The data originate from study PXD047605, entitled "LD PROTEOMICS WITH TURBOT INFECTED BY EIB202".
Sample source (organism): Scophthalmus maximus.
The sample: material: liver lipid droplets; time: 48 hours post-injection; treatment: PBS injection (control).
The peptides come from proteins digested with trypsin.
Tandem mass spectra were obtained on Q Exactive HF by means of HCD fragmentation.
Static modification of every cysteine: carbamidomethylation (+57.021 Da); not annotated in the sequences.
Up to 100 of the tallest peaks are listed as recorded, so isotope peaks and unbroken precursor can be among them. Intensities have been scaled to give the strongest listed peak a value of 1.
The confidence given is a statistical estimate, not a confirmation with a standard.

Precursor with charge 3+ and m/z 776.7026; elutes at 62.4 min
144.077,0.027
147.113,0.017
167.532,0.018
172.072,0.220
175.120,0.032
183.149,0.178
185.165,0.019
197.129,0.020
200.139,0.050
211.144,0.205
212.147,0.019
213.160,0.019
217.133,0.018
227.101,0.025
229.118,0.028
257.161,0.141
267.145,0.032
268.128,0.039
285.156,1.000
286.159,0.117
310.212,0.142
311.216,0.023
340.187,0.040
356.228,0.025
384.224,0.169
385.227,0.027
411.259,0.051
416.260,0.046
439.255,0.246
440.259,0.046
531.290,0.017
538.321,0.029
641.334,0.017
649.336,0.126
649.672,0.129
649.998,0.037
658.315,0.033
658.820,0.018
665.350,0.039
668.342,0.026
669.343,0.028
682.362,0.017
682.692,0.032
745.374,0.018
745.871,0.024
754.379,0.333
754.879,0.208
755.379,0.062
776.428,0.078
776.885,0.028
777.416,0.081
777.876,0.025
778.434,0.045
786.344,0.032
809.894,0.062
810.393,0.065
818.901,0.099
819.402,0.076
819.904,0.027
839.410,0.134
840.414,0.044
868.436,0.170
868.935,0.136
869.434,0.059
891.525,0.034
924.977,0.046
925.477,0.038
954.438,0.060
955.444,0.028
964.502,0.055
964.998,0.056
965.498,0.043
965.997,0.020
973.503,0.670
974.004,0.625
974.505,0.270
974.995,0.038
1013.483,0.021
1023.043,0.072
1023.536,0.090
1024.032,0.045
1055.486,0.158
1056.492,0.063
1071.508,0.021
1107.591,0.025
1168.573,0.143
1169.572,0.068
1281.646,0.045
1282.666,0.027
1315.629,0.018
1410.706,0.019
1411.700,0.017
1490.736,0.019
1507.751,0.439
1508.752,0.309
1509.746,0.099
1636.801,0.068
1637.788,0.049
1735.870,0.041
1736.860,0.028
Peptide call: NLPGGM[Oxidation]QVAEPFSEEAM[Oxidation]LFTK
Certainty: 0.80
Not ruled out: NLGPGM[Oxidation]QVAEPFSEEAM[Oxidation]LFTK, 0.05
These differ by one swap of neighbours.
Fragment ions (best match): 147.11 is y1 | 200.14 is a2 | 658.32 is y11 2+ | 658.82 is y11 2+ M+1 | 1013.48 is b10 | 1071.51 is y9 | 1315.63 is y11
Likely also present: NGLVPIVEPEILTDGNHDLQR (3+, m/z 777.08): 172.07 is b2 | 175.12 is y1 | 285.16 is b3 | 384.22 is b4 | 416.26 is y3 | 531.29 is y4 | 839.41 is y7 | 954.44 is y8 | 1055.49 is y9 | 1168.57 is y10 | 1410.71 is y12 | 1507.75 is y13 | 1636.80 is y14 | 1735.87 is y15